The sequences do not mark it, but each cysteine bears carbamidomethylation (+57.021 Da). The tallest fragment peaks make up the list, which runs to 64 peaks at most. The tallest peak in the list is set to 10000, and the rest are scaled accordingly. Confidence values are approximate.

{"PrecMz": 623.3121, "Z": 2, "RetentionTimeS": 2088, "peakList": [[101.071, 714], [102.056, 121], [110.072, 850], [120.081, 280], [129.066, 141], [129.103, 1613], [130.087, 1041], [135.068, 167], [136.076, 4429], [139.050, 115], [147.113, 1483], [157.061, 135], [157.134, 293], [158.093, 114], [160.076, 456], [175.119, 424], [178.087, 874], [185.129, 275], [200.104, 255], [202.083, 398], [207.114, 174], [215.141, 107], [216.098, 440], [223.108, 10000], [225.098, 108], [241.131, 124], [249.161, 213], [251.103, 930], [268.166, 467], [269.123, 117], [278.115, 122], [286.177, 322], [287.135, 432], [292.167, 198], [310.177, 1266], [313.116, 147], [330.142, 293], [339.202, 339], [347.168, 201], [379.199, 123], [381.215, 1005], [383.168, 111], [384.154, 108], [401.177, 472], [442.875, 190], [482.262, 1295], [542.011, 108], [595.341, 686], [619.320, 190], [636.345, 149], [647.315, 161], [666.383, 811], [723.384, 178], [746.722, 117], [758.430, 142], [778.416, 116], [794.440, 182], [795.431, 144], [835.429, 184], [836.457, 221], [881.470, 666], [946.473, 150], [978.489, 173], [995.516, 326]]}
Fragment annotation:
y1 +K: 147.11
y2 +Y: 310.18
y3 +A: 381.22
y4 +T: 482.26
y5 +L: 595.34
y6 +A: 666.38
y7 +Q: 794.44
y8 +S: 881.47
y9 +N: 995.52
b2 +SY: 251.10
y1-H2O: 129.10
y1-NH3: 130.09
y2-H2O: 292.17
y9-NH3: 978.49
a2: 223.11
int. AL-CO: 157.13
int. AL: 185.13
int. QA: 200.10
int. NS: 202.08
int. LT: 215.14
int. SQ: 216.10
int. ALT-H2O: 268.17
int. SQA-H2O: 269.12
int. YN: 278.12
int. ALT: 286.18
int. SQA: 287.14
int. NSQ: 330.14
int. NSQA: 401.18
immonium Q: 101.07
immonium Y: 136.08
Proposed sequence: SYNSQALTAYK
P(correct): 99%
Mods: none
Formula: C55H84N14O19
Theoretical neutral mass: 1244.6037 Da
Explained intensity: 81%
Bonds covered: 9 of 10
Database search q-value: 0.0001
Protein match: Flagellar secretion chaperone FliS (HMPREF9195_00043, A0AA87NU52)
Position in protein: 2-12

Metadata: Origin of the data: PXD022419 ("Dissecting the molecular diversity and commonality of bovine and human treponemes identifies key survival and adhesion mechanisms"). Recorded for this sample: organism: Treponema sp. T19; material: cell pellet. Proteolysis was carried out with trypsin. These spectra were measured on Q Exactive.